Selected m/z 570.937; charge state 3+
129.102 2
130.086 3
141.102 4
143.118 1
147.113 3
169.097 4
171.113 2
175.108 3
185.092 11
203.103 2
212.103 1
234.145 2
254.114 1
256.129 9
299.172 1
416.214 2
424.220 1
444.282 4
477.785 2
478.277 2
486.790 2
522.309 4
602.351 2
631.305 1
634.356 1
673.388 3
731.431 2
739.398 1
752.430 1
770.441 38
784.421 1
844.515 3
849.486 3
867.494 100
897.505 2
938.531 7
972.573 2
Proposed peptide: [+26.0157]-DGALHTVESGSGGTPDGK (prob. 0.30)
Peak labels:
ion	m/z
y(1)-H2O	129.102
y(1)-NH3	130.086
y(1)	147.113
y(4)	416.214
y(7)	631.305

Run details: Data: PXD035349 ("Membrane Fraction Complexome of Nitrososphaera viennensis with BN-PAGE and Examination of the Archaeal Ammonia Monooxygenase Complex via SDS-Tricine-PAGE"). The sample is from Nitrososphaera viennensis EN76. Sample details: strain: EN76; material: membrane fraction; medium: freshwater medium with ammonium chloride and pyruvate; setting: continuous bioreactor culture; extract: n-dodecyl-beta-D-maltoside solubilised membrane proteins, gel bands. The enzyme used for digestion was trypsin. MS instrument: Q Exactive HF. Where isotope peaks gave a fragment's charge, it was converted to its singly charged m/z.